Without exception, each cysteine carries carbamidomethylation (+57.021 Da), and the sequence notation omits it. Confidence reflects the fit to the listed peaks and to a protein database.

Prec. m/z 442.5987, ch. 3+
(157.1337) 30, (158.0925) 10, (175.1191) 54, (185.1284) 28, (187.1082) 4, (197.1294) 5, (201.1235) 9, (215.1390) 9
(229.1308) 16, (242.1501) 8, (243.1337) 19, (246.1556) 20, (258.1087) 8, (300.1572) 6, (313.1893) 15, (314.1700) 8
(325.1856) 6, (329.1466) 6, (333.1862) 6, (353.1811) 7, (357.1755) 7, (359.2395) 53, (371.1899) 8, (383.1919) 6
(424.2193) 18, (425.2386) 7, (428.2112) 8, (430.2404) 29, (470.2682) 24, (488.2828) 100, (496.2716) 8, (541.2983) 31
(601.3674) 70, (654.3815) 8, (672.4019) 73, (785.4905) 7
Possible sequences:
1. VEGALAIALEIAR | 0.99
Molecular formula: C59H104N16O18
Calculated mass: 1324.7715 Da
Precursor mass error: +2.1 ppm
Explained intensity: 81%
Protein match: Lysozyme inhibitor LprI-like N-terminal domain-containing protein (SPO3347, Q5LN65)
Position in protein: 45-57
Neutral mass: 1324.774 Da
Order not fixed by the main ion series: V1-A4, L5-A6
What each peak is:
157.1337	int AL-28
158.0925	y1-17
175.1191	y1
185.1284	int AL
201.1235	a2
215.1390	int LE-28
229.1308	y2-17
242.1501	int GAL
243.1337	int LE
246.1556	y2
258.1087	int EGA
313.1893	int GALA
314.1700	int ALE
357.1755	b4
359.2395	y3
371.1899	int EGAL
488.2828	y4
541.2983	b6
601.3674	y5
654.3815	b7
672.4019	y6
785.4905	y7

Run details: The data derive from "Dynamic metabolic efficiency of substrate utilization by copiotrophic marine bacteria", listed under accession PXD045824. Species in the dataset: Alteromonas macleodii and Ruegeria pomeroyi DSS-3. Recorded for this sample: strain: DSS-3; material: cells; medium: acetate. For digestion, trypsin was used. Spectrometer: Orbitrap Fusion.